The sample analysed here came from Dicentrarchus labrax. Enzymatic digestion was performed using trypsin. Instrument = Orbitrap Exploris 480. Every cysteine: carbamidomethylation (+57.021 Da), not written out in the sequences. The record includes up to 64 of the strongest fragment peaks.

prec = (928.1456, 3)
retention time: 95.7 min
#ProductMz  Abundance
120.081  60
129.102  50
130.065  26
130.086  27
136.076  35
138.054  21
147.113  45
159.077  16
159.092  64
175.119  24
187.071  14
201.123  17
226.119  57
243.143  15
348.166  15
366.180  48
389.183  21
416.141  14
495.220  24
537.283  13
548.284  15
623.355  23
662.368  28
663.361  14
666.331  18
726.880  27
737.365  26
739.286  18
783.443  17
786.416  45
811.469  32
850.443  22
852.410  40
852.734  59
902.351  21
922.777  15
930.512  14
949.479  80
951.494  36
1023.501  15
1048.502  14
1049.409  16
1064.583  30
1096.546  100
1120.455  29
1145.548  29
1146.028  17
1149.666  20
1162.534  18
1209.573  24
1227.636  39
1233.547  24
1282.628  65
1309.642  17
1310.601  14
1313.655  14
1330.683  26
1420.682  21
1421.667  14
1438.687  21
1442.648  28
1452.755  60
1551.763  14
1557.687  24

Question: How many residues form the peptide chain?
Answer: A total of 24 residues.

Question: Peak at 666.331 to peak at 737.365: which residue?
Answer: Taking the difference yields 71.034, in agreement with alanine (A), residue mass 71.037.

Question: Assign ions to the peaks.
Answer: 147.113 [y1+ +K] | 537.283 [y4+ +GFW] | 666.331 [y5+ +E] | 737.365 [y6+ +A] | 850.443 [y7+ +L] | 951.494 [y8+ +T] | 1064.583 [y9+ +L] | 1227.636 [y10+ +Y] | 1452.755 [y12+ +PQ] | 726.880 [y12++] | 243.143 [b2+ +NK] | 783.443 [b7+] | 930.512 [b8+ +F] | 1330.683 [b12+] | 129.102 [y1-H2O+] | 130.086 [y1-NH3+] | 226.119 [b2-NH3+] | 1313.655 [b12-NH3+] | 1309.642 [b23-H2O++] | 389.183 [PQY internal] | 120.081 [F immonium] | 136.076 [Y immonium] | 159.092 [W immonium]

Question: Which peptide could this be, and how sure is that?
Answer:
1) NKVELAQFQNSAPQYLTLAEGFWK, probability 0.99
Looks chimeric with: DLHEEDYFALIQFDDRIDSWQK, charge 3, m/z 928.44; its peaks: 366.180 [b3+] | 495.220 [b4+] | 548.284 [y4+] | 739.286 [b6+] | 902.351 [b7+] | 1120.455 [b9+] | 1233.547 [b10+]